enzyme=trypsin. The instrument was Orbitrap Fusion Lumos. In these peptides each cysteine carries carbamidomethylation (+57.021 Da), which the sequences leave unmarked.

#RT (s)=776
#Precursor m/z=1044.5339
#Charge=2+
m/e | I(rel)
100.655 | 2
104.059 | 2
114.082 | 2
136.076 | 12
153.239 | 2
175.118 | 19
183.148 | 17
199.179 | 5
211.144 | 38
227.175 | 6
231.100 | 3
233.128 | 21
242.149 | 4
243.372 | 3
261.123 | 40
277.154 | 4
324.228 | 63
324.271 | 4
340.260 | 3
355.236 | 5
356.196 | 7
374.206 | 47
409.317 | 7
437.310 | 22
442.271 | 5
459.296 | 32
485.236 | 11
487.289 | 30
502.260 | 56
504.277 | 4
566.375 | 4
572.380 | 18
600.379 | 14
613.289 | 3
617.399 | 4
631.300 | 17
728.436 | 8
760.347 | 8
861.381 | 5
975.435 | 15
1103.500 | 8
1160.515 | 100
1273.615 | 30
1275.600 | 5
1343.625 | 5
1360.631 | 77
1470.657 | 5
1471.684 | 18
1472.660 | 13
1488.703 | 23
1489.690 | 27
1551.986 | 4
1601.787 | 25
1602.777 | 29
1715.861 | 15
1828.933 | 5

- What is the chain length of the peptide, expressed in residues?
  Peptide length = 18 residues.

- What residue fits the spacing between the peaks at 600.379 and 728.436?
  Delta = 128.057; match: glutamine (Q) (residue mass 128.059).

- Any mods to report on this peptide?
  No reportable modification.

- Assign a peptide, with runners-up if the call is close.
  YPLLLQSIGQNTEEPTER
Estimated probability: 99%

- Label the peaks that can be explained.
  1160.515 = y10, 1360.631 = y12, 324.228 = PLL internal, 502.260 = y4, 374.206 = b3, 261.123 = b2, 211.144 = PL internal, 459.296 = a4, 1273.615 = y11, 487.289 = b4, 1602.777 = y14 iso1, 1601.787 = y14, 1488.703 = y13, 437.310 = PLLL internal, 233.128 = a2, 175.118 = y1, 1471.684 = y13-NH3, 572.380 = a5, 631.300 = y5, 183.148 = PL-CO internal, 975.435 = y8, 600.379 = b5, 136.076 = immonium Y, 485.236 = y4-NH3, 728.436 = b6, 1103.500 = y9, 760.347 = y6, 356.196 = b3-H2O, 227.175 = LL internal, 199.179 = LL-CO internal, 1470.657 = y13-H2O, 861.381 = y7, 355.236 = LLQ internal, 1343.625 = y12-NH3, 242.149 = LQ internal, 613.289 = y5-H2O, 340.260 = LLL internal